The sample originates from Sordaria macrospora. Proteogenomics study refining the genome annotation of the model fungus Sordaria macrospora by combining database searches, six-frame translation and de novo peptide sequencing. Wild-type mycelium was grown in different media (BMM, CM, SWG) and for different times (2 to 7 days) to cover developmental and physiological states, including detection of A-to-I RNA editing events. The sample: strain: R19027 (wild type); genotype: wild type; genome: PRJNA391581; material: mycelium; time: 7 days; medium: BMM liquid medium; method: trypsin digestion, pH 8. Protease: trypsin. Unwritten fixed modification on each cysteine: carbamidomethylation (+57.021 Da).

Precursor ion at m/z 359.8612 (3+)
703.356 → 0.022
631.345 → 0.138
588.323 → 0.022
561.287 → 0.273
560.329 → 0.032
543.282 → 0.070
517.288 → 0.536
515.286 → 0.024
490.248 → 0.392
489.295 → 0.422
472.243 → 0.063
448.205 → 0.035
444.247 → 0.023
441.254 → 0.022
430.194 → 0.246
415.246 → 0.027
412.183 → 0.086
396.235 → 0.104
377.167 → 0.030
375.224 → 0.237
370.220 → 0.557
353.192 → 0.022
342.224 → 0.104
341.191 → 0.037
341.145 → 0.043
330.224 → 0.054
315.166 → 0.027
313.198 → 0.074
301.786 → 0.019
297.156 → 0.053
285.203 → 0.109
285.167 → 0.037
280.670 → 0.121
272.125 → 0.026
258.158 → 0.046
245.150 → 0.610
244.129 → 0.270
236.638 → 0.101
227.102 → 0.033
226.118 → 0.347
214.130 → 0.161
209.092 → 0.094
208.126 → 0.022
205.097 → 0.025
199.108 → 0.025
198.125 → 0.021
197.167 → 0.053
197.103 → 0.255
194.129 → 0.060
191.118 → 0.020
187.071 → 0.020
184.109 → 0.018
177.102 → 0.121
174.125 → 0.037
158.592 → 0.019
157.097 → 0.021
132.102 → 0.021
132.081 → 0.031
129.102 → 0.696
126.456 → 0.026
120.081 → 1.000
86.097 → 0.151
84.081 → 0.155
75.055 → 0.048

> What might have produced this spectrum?
1. GRVGFADKDL, 0.99

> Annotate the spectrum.
132.10 y1+
375.22 y3+
490.25 y4+
561.29 y5+
214.13 b2+
313.20 b3+
370.22 b4+
517.29 b5+
588.32 b6+
703.36 b7+
472.24 y4-H2O+
543.28 y5-H2O+
197.10 b2-NH3+
353.19 b4-NH3+
177.10 b4-NH3++
285.20 a3+
342.22 a4+
489.30 a5+
560.33 a6+
129.10 int(VG-CO)
157.10 int(VG)
187.07 int(AD)
205.10 int(GF)
244.13 int(DK)
315.17 int(ADK)
430.19 int(ADKD)
84.08 immonium K-NH3
86.10 immonium L/I
120.08 immonium F

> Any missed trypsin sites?
The number of missed sites is 2: after R2 and K8.

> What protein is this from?
Peptidase A1 domain-containing protein (SMACR_08186, A0A8S8ZKI9), residues 568 to 577.